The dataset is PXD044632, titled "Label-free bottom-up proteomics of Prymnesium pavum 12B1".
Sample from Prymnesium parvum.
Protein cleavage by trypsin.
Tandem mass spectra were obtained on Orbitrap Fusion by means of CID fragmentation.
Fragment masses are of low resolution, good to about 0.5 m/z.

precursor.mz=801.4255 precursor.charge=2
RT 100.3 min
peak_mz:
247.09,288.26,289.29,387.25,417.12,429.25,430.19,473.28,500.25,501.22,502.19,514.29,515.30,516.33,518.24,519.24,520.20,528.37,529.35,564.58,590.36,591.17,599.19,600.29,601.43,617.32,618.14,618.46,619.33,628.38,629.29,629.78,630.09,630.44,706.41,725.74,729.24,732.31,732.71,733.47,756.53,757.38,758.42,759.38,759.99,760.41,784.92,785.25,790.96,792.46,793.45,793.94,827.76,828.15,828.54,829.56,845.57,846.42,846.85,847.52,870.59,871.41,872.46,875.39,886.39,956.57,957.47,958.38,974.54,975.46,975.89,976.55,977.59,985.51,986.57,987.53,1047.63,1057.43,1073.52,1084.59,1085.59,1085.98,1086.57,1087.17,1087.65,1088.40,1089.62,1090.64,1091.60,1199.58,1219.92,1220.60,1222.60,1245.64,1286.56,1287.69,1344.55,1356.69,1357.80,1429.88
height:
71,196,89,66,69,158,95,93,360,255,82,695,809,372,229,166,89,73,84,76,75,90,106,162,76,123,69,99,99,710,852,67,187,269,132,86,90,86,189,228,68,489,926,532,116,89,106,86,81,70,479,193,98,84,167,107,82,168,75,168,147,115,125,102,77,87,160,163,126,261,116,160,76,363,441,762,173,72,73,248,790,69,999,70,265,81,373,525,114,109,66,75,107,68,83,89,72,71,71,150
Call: FVASIVDLENPELR (confident)
Modifications: none
Elemental formula: C72H116N18O23
Theoretical neutral mass: 1600.8461 Da
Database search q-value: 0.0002
Protein match: DNA/RNA-binding protein Alba-like domain-containing protein (AB1Y20_000557, A0AB34KAF1)
Measured neutral mass: 1600.836 Da
Residues the ladder does not order: F1-V2, A3-I5, L13-R14
Annotation: 288.26 y2, 417.12 y3, 514.29 y4, 628.38 y5, 757.38 y6, 870.59 y7, 985.51 y8, 1084.59 y9, 247.09 b2, 518.24 b5, 617.32 b6, 732.31 b7, 845.57 b8, 974.54 b9, 590.36 y10-H2O++, 387.25 b4-H2O, 500.25 b5-H2O, 956.57 b9-H2O, 792.46 p-H2O++